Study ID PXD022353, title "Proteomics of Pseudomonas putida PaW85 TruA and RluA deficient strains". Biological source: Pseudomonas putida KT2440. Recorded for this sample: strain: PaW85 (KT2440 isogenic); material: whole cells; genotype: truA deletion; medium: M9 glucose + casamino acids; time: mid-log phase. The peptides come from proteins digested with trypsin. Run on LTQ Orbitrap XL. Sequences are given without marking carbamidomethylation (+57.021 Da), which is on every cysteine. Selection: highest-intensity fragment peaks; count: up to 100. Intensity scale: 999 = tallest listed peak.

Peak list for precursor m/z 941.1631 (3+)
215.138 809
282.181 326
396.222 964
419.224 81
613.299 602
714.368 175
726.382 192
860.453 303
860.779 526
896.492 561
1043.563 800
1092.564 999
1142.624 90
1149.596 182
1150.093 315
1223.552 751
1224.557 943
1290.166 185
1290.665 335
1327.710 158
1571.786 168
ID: EIPALNPTSLTIEDGQVFGLIGHSGAGK [0.90]
Chemical formula: C125H201N33O41
Precursor error: +0.6 ppm
Cleavages seen: 11 of 27
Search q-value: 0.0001
Source protein: Methionine import ATP-binding protein MetN 1 (metN1, Q88RL5)
Taxon: Pseudomonas putida
Measured neutral mass: 2820.467 Da
Ion assignments: a2 = 215.138, internal IPA = 282.181, internal PALN = 396.222, y5 = 419.224, y7 = 613.299, y8 = 726.382, y26+++ = 860.453, y26+++ isotope = 860.779, y10 = 896.492, y11 = 1043.563, y22++ = 1092.564, y12 = 1142.624, y23++ = 1149.596, y23++ isotope = 1150.093, y26++ = 1290.166, y26++ isotope = 1290.665, y14 = 1327.710, y16 = 1571.786